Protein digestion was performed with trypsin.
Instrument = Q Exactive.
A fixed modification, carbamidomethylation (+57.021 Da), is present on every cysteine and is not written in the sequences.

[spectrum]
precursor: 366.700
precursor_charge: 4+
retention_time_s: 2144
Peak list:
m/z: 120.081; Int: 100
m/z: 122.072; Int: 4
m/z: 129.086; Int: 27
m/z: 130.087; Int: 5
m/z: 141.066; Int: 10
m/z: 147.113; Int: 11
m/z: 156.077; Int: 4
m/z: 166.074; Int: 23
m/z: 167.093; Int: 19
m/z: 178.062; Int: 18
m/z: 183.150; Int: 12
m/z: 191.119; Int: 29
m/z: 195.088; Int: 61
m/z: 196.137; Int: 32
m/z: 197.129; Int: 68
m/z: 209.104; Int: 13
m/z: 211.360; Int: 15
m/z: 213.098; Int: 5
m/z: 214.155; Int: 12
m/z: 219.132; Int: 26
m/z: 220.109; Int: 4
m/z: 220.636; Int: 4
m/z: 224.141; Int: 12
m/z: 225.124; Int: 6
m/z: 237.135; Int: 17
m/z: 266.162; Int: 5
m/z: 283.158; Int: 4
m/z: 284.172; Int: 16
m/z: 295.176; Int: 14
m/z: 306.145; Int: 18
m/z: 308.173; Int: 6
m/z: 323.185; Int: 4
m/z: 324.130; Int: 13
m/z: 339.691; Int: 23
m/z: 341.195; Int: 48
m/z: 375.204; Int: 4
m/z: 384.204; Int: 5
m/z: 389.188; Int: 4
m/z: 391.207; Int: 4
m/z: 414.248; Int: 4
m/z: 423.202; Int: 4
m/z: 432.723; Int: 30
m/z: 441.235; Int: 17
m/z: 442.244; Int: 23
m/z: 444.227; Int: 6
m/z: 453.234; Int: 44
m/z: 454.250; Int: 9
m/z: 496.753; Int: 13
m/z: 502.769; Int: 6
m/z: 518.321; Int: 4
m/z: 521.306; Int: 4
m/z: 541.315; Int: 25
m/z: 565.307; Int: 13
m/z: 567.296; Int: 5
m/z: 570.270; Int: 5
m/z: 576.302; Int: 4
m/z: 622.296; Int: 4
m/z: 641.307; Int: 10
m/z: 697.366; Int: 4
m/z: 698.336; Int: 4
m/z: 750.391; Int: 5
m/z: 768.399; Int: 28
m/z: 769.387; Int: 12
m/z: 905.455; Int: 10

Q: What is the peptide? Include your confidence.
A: QLAFVHADQIGHK (prob. 0.99)

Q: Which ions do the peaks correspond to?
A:
120.081: imm F
130.087: y(1)-NH3
147.113: y(1)
167.093: internal-GH-CO
195.088: internal-GH
209.104: internal-HA
214.155: a(2)
219.132: y(4)-NH3^2
224.141: b(2)-H2O
225.124: b(2)-NH3
237.135: internal-VH
266.162: y(2)-H2O
283.158: y(5)-NH3^2
284.172: y(2)
295.176: b(3)-H2O
308.173: internal-VHA
323.185: y(3)-H2O
324.130: internal-HAD
339.691: b(6)-H2O^2
341.195: y(3)
384.204: internal-FVH
423.202: internal-VHAD
432.723: b(8)-H2O^2
442.244: b(4)-H2O
444.227: y(8)-H2O^2
453.234: y(8)^2
496.753: b(9)-H2O^2
502.769: y(9)^2
541.315: b(5)-H2O
565.307: y(5)-NH3
567.296: y(10)-H2O^2
576.302: y(10)^2
697.366: y(6)
750.391: b(7)-NH3
768.399: y(7)
905.455: y(8)

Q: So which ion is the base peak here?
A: The ion imm F gives the peak at m/z 120.081; it corresponds to the immonium ion of phenylalanine.